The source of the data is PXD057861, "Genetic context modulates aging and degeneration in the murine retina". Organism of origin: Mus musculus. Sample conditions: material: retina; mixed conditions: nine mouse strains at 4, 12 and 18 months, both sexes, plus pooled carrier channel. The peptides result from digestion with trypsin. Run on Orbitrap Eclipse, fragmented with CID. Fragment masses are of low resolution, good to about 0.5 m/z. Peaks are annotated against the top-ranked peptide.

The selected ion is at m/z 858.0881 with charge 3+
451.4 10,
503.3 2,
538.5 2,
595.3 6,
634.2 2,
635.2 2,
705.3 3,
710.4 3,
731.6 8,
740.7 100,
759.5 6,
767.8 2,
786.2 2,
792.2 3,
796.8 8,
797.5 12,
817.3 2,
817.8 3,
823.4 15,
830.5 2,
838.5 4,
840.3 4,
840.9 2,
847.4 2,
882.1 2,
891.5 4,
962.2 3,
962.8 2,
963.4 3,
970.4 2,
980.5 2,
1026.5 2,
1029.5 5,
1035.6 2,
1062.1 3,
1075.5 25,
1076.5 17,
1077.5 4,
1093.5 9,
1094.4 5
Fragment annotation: 451.4 (y1 +K[TMTpro]); 595.3 (y3 +GS); 710.4 (y4 +D); 740.7 (y11^2); 503.3 (b4); 634.2 (b5 +M); 705.3 (b6 +A); 1093.5 (b10); 838.5 (y13-18^2); 1075.5 (b10-18); 635.2 (b12-18^2); 1076.5 (b10-18+i); 1094.4 (b10+i)
Rank 1: [Acetyl]-MESLMASSTLPPLFADEDGSK[TMTpro]
Reliability: confident
PTMs: acetylation on the N-terminus and a TMTpro tag on K21
Formula: C105[13C]7H179N23[15N]2O39S2
Calculated mass: 2571.2409 Da
Mass error: +0.6 ppm
Bond coverage: 7 of 20
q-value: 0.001
Protein match: High mobility group protein 20A (Hmg20a, Q9DC33)
Position in protein: 1-21
Measured neutral mass: 2571.242 Da